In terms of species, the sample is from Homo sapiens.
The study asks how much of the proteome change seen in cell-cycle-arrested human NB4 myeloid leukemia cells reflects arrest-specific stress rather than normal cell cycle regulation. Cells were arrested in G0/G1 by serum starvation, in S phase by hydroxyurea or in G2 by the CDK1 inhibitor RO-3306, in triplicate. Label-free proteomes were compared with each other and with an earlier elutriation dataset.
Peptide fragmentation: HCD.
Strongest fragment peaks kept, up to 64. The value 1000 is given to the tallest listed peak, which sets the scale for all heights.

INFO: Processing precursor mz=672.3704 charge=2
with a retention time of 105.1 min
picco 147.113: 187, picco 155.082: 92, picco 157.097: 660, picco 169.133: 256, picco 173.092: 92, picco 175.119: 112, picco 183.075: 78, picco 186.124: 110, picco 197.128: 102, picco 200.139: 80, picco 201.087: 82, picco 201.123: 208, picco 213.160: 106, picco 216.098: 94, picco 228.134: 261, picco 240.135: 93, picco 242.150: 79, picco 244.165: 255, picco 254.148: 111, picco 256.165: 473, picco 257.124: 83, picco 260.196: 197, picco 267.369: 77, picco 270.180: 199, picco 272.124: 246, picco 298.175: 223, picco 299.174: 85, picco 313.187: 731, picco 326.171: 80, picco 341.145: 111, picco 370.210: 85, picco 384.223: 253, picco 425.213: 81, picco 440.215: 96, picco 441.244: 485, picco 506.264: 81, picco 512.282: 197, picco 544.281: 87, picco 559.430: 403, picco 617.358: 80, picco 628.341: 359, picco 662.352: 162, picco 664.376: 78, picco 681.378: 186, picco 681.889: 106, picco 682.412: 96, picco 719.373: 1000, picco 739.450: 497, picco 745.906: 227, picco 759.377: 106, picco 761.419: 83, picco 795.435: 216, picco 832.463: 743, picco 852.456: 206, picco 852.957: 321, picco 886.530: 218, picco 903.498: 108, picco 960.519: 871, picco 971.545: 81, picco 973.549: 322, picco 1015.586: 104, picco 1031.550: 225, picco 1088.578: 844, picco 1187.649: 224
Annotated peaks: 147.113 = y1 | 260.196 = y2 | 662.352 = y5 | 719.373 = y6 | 832.463 = y7 | 903.498 = y8 | 960.519 = y9 | 1031.550 = y10 | 1088.578 = y11 | 1187.649 = y12 | 157.097 = b1 | 256.165 = b2 | 313.187 = b3 | 384.223 = b4 | 441.244 = b5 | 512.282 = b6 | 664.376 = b8-H2O | 228.134 = internal VGA | 242.150 = internal GAI | 257.124 = internal GAGA | 299.174 = internal GAIG
Candidates:
#1 (+43.01)-LVGAGAIGC(+57.02)ELLK | confident, 99%
Calculated monoisotopic mass: 1342.7279 Da | Precursor mass error: -1.2 ppm | Residues the ladder does not order: C9-L11